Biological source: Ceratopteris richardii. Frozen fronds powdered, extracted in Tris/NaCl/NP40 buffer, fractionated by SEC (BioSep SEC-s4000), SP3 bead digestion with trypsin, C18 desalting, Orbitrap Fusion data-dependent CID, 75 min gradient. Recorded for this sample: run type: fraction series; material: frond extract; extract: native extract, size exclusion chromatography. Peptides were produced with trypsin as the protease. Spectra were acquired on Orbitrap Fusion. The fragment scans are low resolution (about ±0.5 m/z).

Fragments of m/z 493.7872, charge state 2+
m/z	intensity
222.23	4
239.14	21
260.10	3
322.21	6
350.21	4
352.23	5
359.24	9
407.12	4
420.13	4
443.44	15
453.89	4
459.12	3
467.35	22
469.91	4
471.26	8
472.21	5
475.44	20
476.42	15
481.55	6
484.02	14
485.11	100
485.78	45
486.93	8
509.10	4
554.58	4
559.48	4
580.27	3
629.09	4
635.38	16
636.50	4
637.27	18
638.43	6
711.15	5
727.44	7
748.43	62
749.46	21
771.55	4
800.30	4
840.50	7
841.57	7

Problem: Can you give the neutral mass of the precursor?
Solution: (m/z − 1.00728) × 2 = 985.560 Da.

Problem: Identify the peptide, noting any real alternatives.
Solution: THLEVFLK
Assignment confidence: 99%
Not ruled out: none

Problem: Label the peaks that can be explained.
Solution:
b2: 239.14
y2: 260.10
b3: 352.23
y7++: 443.44
precursor-H2O++: 485.11
b5: 580.27
y5: 635.38
y5 isotope: 636.50
b6: 727.44
y6: 748.43
y6 isotope: 749.46
b7: 840.50

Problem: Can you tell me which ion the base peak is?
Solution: The ion observed at m/z 485.11 is precursor-H2O++. It represents the whole peptide after loss of water.